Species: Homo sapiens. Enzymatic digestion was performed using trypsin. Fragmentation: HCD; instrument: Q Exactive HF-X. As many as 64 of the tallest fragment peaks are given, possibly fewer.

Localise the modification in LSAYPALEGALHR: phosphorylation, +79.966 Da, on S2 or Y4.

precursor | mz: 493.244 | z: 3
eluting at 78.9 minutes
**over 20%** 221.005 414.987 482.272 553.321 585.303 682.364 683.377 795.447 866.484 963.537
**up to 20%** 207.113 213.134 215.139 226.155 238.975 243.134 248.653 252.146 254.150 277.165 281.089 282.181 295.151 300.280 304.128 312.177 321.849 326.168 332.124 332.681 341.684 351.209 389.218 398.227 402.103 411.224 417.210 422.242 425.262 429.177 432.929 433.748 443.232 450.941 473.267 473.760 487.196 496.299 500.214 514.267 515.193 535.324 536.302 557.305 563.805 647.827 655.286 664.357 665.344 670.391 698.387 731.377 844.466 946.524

The observation of b2 at 281.089 and y10++ at 563.805 is consistent with S2 and inconsistent with Y4. S2 carries the modification: LS[Phospho]AYPALEGALHR.

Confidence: 99%
Peak annotations:
312.177	y2
425.262	y3
213.134	y3++
496.299	y4
248.653	y4++
553.321	y5
277.165	y5++
682.364	y6
341.684	y6++
795.447	y7
398.227	y7++
866.484	y8
433.748	y8++
963.537	y9
482.272	y9++
563.805	y10++
281.089	b2
515.193	b4
295.151	y2-NH3
664.357	y6-H2O
332.681	y6-H2O++
389.218	y7-H2O++
473.267	y9-H2O++
473.760	y9-NH3++
254.150	b3-H3PO4
417.210	b4-H3PO4
514.267	b5-H3PO4
585.303	b6-H3PO4
698.387	b7-H3PO4
487.196	a4
215.139	int. LE-CO
243.134	int. LE
282.181	int. PAL
402.103	int. S[Phospho]AY
411.224	int. PALE